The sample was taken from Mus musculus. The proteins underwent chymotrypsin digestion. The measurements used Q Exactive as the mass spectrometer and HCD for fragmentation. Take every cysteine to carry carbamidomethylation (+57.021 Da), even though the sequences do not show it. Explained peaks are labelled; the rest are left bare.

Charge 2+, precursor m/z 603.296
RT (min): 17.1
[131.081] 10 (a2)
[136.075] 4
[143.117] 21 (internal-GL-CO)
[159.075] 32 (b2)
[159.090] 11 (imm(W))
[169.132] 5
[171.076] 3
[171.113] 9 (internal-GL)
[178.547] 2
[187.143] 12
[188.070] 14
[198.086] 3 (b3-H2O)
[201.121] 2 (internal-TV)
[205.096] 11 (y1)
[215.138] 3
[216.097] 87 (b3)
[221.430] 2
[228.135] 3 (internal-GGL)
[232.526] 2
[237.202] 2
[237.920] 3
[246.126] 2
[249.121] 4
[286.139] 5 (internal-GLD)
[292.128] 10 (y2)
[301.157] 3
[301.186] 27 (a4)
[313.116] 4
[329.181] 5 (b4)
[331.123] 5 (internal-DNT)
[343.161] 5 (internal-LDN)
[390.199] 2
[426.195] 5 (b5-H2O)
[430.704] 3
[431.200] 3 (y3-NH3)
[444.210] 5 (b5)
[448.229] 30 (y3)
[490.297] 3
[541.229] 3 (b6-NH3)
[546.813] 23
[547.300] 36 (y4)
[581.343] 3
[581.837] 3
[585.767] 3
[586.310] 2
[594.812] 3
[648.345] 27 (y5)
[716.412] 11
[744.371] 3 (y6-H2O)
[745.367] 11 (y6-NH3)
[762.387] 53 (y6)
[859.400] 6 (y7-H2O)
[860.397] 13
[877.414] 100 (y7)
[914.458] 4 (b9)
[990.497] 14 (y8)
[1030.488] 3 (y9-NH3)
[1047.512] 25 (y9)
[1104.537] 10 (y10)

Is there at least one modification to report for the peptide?
Modifications to report: none.

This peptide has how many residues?
Length: 11 residues.

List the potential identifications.
TGGLDNTVRSW
Chance of being right: 99%

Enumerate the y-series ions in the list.
y1, y2, y3, y4, y5, y6, y7, y8, y9 and y10.

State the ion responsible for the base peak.
Ion y7 is the peak at m/z 877.414: the last 7 residues (DNTVRSW), charge 1+.

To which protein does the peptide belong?
Transducin-like enhancer protein 1 (Tle1, Q62440), residues 633 to 643; number of other genes with the same peptide: 2.